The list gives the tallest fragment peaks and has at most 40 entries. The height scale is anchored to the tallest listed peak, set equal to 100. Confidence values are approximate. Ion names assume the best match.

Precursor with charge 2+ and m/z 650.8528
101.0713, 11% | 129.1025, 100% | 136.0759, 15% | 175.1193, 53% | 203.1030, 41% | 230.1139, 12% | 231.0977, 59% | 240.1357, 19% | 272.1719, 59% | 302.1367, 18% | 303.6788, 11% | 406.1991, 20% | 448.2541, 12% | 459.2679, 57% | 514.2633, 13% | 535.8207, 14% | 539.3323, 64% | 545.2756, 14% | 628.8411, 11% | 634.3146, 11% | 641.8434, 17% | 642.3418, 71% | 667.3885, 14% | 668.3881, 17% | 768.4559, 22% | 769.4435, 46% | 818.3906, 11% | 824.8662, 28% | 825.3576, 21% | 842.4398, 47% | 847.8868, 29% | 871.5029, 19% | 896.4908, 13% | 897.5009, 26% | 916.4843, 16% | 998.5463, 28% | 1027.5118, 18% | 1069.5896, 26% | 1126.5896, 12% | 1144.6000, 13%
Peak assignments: [(642.3418, "precursor-NH3^2+"), (459.2679, "y4"), (175.1193, "y1"), (842.4398, "b8"), (1027.5118, "b10"), (641.8434, "precursor-H2O^2+"), (916.4843, "y9"), (514.2633, "b10^2+"), (1144.6000, "y11"), (1126.5896, "b11")]
Rank 1: RVEAITGDNAVR
Confidence in the match: probable
Mods: none | Chemical formula: C53H93N19O19 | Error: +1.2 ppm | Cleavages seen: 5 of 11 | Measured neutral mass: 1299.691 Da

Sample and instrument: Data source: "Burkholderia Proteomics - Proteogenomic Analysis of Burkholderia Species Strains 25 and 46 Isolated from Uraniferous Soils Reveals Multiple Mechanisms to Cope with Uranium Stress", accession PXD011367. Organism(s): Burkholderia sp. H5.7(2011). Recorded for this sample: strain: SRS-46; genome: SAMN08567954; material: cells; treatment: uranyl nitrate; dose: 1000 µM uranium; time: 1 day; medium: 4 M medium with 0.04% yeast extract. enzyme=trypsin. The experiment used Q Exactive as its mass spectrometer.